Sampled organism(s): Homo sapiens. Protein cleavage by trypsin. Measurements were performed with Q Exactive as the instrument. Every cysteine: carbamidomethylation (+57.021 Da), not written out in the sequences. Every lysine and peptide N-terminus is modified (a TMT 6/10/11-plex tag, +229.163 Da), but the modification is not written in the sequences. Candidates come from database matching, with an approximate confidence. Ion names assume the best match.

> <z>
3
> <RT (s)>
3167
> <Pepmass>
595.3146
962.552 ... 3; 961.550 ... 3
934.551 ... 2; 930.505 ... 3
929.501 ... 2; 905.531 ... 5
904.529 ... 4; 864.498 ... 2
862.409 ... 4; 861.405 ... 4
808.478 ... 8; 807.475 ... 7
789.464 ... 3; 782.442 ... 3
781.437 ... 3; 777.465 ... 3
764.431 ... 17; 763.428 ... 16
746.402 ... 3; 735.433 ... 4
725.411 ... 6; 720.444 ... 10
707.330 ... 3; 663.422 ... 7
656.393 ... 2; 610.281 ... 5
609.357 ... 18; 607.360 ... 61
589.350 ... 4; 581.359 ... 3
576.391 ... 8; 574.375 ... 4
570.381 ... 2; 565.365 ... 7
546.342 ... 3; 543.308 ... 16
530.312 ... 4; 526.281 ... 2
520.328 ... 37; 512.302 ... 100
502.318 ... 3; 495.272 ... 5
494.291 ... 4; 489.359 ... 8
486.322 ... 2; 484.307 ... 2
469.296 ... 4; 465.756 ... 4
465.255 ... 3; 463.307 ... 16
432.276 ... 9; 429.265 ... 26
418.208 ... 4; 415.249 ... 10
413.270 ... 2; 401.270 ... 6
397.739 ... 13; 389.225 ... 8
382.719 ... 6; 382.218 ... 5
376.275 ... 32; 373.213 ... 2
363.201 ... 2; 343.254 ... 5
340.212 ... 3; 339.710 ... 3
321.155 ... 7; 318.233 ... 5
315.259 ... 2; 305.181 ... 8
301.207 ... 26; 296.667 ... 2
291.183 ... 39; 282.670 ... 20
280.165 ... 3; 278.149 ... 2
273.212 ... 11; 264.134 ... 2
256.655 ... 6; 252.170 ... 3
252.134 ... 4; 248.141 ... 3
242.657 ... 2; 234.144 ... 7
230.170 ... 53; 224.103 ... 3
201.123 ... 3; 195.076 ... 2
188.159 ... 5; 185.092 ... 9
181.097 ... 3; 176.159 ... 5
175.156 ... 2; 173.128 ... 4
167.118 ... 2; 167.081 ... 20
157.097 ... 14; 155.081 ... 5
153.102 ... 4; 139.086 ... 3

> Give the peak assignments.
376.275: y1 +K, 489.359: y2 +L, 576.391: y3 +S, 663.422: y4 +S, 777.465: y5 +N, 864.498: y6 +S, 961.550: y7 +P, 301.207: b1 +A, 415.249: b2 +N, 543.308: b3 +Q, 656.393: b4 +I, 526.281: b3-NH3, 725.411: b5-H3PO4, 273.212: a1, 230.170: tag ion, 962.552: y7 isotope

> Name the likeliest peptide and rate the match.
ANQIS[Phospho]PSNSSLK
Confidence: near certain

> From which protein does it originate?
B-cell CLL/lymphoma 9-like protein (BCL9L, Q86UU0), residues 84 to 95.

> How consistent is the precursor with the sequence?
Compared with the calculated m/z (595.3167), the error amounts to -3.5 ppm.

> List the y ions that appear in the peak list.
y1, y2, y3, y4, y5, y6 and y7.